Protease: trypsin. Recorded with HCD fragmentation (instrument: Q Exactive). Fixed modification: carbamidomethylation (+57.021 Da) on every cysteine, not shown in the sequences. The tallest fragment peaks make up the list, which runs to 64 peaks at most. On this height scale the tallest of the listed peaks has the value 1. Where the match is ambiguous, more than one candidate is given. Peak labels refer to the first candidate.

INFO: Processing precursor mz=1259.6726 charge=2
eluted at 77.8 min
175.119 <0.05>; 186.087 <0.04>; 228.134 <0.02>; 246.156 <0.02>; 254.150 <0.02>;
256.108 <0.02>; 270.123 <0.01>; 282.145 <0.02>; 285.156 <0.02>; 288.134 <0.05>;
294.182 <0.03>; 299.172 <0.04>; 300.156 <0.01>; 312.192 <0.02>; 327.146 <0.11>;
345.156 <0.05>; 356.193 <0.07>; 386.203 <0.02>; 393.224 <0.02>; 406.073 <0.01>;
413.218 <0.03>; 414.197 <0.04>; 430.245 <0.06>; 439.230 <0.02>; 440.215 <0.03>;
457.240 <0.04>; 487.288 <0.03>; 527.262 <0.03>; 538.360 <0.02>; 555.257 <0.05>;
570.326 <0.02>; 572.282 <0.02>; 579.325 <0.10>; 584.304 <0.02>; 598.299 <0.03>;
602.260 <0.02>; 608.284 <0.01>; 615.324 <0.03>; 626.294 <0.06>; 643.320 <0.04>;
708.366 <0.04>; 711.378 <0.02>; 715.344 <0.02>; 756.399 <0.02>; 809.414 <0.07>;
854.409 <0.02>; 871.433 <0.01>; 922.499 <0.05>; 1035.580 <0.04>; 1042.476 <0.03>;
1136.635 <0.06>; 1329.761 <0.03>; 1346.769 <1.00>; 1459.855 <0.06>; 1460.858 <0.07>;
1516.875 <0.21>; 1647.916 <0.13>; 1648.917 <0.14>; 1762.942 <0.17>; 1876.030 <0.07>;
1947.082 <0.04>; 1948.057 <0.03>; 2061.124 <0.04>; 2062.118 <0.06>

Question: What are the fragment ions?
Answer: y1 +R (175.119), y2 +A (246.156), y3 +F (393.224), y5 +SV (579.325), y6 +E (708.366), y7 +T (809.414), y8 +I (922.499), y9 +L (1035.580), y10 +T (1136.635), y12 +PL (1346.769), y13 +I (1459.855), y14 +G (1516.875), y15 +M (1647.916), y16 +D (1762.942), y17 +L (1876.030), y19 +NA (2061.124), b2 +WT (288.134), b3 +G (345.156), b5 +IN (572.282), b6 +A (643.320), b7 +L (756.399), b8 +D (871.433), b2-H2O (270.123), b3-H2O (327.146), b5-NH3 (555.257), b6-NH3 (626.294), b8-NH3 (854.409), b10-NH3 (1042.476), a6 (615.324), int. NA (186.087), int. IN (228.134), int. GIN (285.156), int. PLT-H2O (294.182), int. INA (299.172), int. ALD (300.156), int. PLT (312.192), int. GINA (356.193), int. TGIN (386.203), int. NALD (414.197), int. PLTLI (538.360), y13 M+1 (1460.858), y15 M+1 (1648.917), y19 M+1 (2062.118)

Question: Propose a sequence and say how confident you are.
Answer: WTGINALDMGIPLTLITESVFAR
How sure: high